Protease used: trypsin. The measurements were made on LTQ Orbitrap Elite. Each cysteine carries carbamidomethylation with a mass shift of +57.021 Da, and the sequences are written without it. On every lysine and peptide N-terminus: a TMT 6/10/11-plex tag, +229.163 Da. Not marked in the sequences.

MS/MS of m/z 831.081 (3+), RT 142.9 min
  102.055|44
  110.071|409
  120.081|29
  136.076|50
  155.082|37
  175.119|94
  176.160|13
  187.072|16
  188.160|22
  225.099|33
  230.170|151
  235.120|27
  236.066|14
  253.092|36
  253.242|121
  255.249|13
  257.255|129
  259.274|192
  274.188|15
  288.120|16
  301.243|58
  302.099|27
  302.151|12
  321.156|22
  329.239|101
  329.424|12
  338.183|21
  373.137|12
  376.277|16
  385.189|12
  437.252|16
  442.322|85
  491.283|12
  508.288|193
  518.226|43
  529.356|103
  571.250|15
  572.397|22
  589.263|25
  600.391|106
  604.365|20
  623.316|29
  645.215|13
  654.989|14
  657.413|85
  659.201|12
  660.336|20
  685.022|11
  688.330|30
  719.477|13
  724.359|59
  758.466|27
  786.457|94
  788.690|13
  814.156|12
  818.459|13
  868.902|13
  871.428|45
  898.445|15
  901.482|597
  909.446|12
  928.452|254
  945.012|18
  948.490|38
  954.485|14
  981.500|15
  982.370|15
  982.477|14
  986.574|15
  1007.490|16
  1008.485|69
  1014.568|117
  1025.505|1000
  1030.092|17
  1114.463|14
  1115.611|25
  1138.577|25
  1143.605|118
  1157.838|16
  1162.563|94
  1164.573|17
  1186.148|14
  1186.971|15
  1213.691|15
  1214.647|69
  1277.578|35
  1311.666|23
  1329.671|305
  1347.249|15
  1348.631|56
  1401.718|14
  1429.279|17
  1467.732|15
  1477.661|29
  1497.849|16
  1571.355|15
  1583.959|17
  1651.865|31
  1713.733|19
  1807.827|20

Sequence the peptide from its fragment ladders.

Given a precursor m/z of 831.081 and a charge of 3+, the neutral mass equals 2490.221 Da.

y series, C-terminal end first, starting from the mass of water plus a proton (19.018):
y1 175.119: +156.101 = R
y2 338.183: +163.064 = Y
y3 437.252: +99.069 = V
y4 508.288: +71.036 = A
y5 623.316: +115.028 = D
y6 724.359: +101.043 = T
y7 871.428: +147.069 = F
y8 928.452: +57.024 = G
y9 1025.505: +97.053 = P
y10 1162.563: +137.058 = H
y 1348.631: +186.068 = a gap that may be W, or A + D, or E + G (this step gives no order)
y 1477.661: +129.030 = E
What remains between the final y ion and the whole peptide (MH+)? 1013.57 = an unread stretch

From a start of one proton (1.007), the b ions read from the N-terminal end:
b1 329.239: +328.232 = V with the terminal +229.16
b2 442.322: +113.083 = L/I
b3 529.356: +87.034 = S
b4 600.391: +71.035 = A
b5 657.413: +57.022 = G
b6 786.457: +129.044 = E
b7 901.482: +115.025 = D
b8 1014.568: +113.086 = L/I
b9 1143.605: +129.037 = E
b10 1214.647: +71.042 = A
b11 1329.671: +115.024 = D

The peptide matched here is VLSAGEDLEADHPGFTDAVYR; its mass is calculated as 2490.223 Da. The ladders do not distinguish L from I.

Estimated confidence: almost certain
Fragment assignments:
y9	1025.505
b7	901.482
imm(H)	110.071
b11	1329.671
y8	928.452
y4	508.288
intact tag	230.170
b9	1143.605
b8	1014.568
b4	600.391
b3	529.356
b1	329.239
y10	1162.563
b6	786.457
y1	175.119
b2	442.322
b5	657.413
y9-NH3	1008.485
b10	1214.647
y6	724.359
a1	301.243
y12	1348.631
imm(Y)	136.076
y7	871.428
imm(E)	102.055
int PGFTD	518.226
int PG	155.082
int DH	253.092
int DH-CO	225.099
imm(F)	120.081
y5	623.316
y13	1477.661
a6	758.466
int HP	235.120
int GED	302.099
int PGFTDA	589.263
a9	1115.611
b11-H2O	1311.666
y2-NH3	321.156
a4	572.397
y2	338.183
y9-H2O	1007.490
int GE	187.072
y3	437.252
int TDA	288.120
a8	986.574
int PGF	302.151
int AGED	373.137